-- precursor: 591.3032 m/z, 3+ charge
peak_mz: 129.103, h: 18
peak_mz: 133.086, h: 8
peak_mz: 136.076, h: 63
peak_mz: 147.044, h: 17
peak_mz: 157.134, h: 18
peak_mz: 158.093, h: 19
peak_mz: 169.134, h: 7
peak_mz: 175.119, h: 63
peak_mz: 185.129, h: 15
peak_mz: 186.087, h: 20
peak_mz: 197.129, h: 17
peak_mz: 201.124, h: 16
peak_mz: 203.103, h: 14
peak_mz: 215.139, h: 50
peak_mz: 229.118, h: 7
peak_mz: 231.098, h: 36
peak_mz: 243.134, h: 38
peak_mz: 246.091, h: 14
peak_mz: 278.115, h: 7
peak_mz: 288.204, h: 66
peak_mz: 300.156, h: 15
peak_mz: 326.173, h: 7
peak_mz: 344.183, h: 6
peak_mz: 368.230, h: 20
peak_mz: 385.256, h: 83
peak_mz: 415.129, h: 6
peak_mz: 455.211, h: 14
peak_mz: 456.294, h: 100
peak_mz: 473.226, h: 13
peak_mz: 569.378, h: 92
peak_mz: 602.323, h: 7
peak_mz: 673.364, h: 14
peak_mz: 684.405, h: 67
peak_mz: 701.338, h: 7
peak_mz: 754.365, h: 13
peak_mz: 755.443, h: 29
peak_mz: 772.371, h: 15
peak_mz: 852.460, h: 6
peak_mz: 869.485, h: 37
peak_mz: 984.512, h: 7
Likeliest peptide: LETEIDAMNADLAPLR
Confidence: 99%
PTMs: none; Formula: C75H126N20O27S; Theoretical neutral mass: 1770.8822 Da; Error: +3.1 ppm; Explained intensity: 84%; Backbone bonds with an ion: 13 of 15; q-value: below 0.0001; From protein: Corrinoid adenosyltransferase (Pden_2549, A1B542)
Ions assigned: 157.134 [int LA-CO]; 158.093 [y1-NH3]; 175.119 [y1]; 185.129 [int LA]; 186.087 [int NA]; 201.124 [int ID-CO]; 203.103 [int ET-CO]; 215.139 [a2]; 229.118 [int ID]; 231.098 [int ET]; 243.134 [b2]; 246.091 [int MN]; 288.204 [y2]; 300.156 [int IDA]; 326.173 [b3-H2O]; 344.183 [b3]; 368.230 [y3-NH3]; 385.256 [y3]; 455.211 [b4-H2O]; 456.294 [y4]; 473.226 [b4]; 569.378 [y5]; 684.405 [y6]; 701.338 [b6]; 754.365 [b7-H2O]; 755.443 [y7]; 772.371 [b7]; 852.460 [y8-NH3]; 869.485 [y8]

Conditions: Organism: Paracoccus denitrificans PD1222. Sample conditions: strain: PD1222; material: cells; time: mid-exponential phase; extract: SDS lysate, tryptic peptides (SP3). The digestion used trypsin. The measurements were made on Q Exactive.